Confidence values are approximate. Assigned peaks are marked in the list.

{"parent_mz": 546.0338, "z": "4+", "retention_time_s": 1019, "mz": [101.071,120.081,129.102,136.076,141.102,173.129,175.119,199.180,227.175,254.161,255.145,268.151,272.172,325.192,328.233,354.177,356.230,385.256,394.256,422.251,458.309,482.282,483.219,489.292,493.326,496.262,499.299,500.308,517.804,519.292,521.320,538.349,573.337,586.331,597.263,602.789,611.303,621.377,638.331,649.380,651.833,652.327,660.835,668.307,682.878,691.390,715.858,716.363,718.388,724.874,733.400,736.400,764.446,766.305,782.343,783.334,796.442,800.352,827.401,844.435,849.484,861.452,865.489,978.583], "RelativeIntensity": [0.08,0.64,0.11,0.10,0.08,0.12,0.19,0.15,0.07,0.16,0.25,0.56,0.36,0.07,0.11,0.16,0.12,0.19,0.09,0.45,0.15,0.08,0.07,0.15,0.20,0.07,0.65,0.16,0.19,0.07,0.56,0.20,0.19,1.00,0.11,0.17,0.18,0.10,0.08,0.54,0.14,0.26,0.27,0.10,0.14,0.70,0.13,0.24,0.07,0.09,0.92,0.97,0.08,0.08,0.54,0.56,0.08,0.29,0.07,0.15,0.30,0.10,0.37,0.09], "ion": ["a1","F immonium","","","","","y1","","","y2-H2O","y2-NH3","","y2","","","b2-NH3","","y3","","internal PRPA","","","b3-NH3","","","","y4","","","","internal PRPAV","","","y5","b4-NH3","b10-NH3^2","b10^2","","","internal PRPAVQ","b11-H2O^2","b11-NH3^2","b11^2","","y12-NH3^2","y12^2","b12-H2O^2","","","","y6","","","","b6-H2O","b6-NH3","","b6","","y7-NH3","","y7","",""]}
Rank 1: QK[+114.0429]ENADPRPAVQFSNLPR
How sure: high, 99%
Monoisotopic mass: 2180.1087 Da | Explained intensity: 63% | Cleavages seen: 9 of 17 | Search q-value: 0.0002 | Protein match: Protein DDI1 homolog 2 (Ddi2, A2ADY9) | Location: 76-93 | Species: Mus musculus

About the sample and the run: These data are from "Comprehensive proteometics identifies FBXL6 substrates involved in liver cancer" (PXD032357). Origin (species): Mus musculus. The enzyme used for digestion was trypsin. The instrument was Orbitrap Fusion, and the fragmentation method was HCD.